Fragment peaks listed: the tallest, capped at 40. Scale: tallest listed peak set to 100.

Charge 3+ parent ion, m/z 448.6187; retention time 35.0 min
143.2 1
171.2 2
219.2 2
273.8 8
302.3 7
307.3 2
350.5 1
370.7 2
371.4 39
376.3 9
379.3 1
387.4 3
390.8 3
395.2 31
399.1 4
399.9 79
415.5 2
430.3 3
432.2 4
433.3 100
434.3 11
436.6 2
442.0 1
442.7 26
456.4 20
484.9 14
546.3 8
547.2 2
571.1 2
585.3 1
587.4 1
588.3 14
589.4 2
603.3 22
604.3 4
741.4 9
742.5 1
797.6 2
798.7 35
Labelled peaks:
376.3  y1 +K[+229.1629]
433.3  y2 +G
546.3  y3 +I
273.8  y3^2
370.7  y5^2 +PP
399.1  y6^2 +G
798.7  b6
399.9  b6^2
456.4  b7^2 +I
484.9  b8^2 +G
442.7  p-H2O^3
434.3  y2 13C
Putative peptide: [+229.1629]-GLFGPPIGK[+229.1629]
Confidence: high, 99%
Formula: C59[13C]8H108N12[15N]2O14
Precursor error: -2.7 ppm
Explained intensity: 66%
Bond coverage: 5 of 8
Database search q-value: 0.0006
Source protein: Dynein axonemal heavy chain 3 (DNAH3, Q8TD57)
Neutral mass: 1342.834 Da

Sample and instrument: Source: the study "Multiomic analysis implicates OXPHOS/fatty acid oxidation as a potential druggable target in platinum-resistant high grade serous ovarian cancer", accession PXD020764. The material is from Homo sapiens. Sample conditions: material: cells; health: high grade serous ovarian cancer; extract: acetyl-lysine peptide enrichment (acetylome); multiplexed conditions: cell line pairs (platinum-sensitive and resistant), carboplatin 8 h, 24 h or vehicle, plus bridge channel. The proteins had been digested by trypsin. Spectra were recorded on Orbitrap Fusion using CID fragmentation. Fragment tolerance: 0.5 m/z.